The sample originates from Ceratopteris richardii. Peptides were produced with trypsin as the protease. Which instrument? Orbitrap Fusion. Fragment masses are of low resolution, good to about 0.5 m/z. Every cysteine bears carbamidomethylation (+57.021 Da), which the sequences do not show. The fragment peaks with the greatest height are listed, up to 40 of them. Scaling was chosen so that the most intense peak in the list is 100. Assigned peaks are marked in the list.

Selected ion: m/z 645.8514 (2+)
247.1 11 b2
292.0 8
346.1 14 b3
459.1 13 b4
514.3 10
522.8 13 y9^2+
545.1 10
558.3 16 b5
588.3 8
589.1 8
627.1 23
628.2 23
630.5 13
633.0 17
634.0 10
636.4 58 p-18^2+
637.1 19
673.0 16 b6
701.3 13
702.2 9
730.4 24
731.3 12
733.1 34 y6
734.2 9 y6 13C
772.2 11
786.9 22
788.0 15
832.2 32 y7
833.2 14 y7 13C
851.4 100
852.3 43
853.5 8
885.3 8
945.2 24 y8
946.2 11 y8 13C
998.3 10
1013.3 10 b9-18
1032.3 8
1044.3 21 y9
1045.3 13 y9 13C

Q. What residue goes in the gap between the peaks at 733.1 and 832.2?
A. Delta = 99.1; match: valine (V) (residue mass 99.1).

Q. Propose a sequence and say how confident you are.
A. VFVLVDDENLK
How sure: almost certain, 99%

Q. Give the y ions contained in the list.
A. y6, y7, y8 and y9.

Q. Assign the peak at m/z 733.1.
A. m/z 733.1 is due to y6, that is, the last 6 residues (DDENLK), charge 1+.